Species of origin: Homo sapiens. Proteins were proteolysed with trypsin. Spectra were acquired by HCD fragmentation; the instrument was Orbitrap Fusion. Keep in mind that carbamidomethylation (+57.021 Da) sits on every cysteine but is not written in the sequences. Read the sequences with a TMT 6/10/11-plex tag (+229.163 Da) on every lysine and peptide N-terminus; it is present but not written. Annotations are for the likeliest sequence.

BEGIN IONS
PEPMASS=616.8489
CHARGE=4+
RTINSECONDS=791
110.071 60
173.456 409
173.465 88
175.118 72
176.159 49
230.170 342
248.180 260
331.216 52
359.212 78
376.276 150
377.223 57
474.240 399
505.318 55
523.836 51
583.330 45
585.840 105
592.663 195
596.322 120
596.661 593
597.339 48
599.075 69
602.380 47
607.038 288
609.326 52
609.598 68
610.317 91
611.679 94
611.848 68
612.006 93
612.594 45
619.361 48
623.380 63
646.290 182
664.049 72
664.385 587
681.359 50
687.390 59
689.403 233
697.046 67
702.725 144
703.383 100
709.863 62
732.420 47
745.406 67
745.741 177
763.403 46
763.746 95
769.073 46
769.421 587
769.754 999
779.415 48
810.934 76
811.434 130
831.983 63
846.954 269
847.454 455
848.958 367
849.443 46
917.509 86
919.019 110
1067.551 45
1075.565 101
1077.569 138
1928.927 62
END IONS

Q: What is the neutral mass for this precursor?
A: It is 2463.366 Da, since (m/z − 1.00728) × 4 gives that value.

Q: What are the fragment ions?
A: y12³⁺ at 664.385, b2 at 474.240, intact tag at 230.170, y10³⁺ at 607.038, y4 at 689.403, b10³⁺ at 592.663, b4 at 646.290, y1 at 376.276, y13³⁺ at 702.725, b7²⁺ at 610.317, b1 at 359.212, b13³⁺ at 697.046, y7²⁺ at 623.380, b9²⁺ at 709.863, y2 at 505.318, a1 at 331.216, y5²⁺ at 523.836, precursor-NH3⁴⁺ at 612.594

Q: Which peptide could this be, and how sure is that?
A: EN[Deamidated]GDKSEAQKPSEK
Estimated confidence: 0.99
Also possible: none

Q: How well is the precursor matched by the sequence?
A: theoretical_mz=616.8480; error=+1.5 ppm.

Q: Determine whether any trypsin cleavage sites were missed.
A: Count: 1. Location: after K5.

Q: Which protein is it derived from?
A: Hypoxia up-regulated protein 1 (HYOU1, Q9Y4L1), residues 656 to 669.